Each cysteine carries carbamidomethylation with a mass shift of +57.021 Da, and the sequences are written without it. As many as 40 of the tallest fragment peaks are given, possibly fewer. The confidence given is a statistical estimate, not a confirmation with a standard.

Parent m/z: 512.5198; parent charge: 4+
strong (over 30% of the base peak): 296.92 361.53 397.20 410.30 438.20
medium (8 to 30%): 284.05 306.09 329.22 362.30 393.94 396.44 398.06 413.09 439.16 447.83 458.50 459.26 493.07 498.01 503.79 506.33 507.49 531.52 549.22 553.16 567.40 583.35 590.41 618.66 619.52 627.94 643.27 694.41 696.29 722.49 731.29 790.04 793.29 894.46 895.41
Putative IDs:
- R(+10)K(+8)GPQHPPPPSGPEEPGEK(+8), almost certain
Calculated mass: 2046.0493 Da
Precursor mass error: +0.4 ppm
Share of listed intensity explained: 44%
Source protein: Protein diaphanous homolog 3 (DIAPH3, Q9NSV4)
Residues: 38-56
Measured neutral mass: 2046.050 Da
Stretches of unproven order: R1-H6, P10-G12, P16-G17, E18-K19
Fragment annotation: 284.05 is y2, 438.20 is y4, 696.29 is y6, 793.29 is y7, 397.20 is y7 2+, 722.49 is b6, 361.53 is b6 2+, 410.30 is b7 2+, 507.49 is b9 2+, 549.22 is y5-H2O, 590.41 is b11-H2O 2+, 567.40 is y5 or b5-H2O, 627.94 is b12 2+ or y18 3+, 439.16 is y4 13C

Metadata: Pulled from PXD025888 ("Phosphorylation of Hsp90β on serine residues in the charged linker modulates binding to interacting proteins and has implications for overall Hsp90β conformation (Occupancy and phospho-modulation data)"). The sample was sourced from Homo sapiens. Measurements were performed with Orbitrap Fusion as the instrument. Fragment tolerance: 0.5 m/z.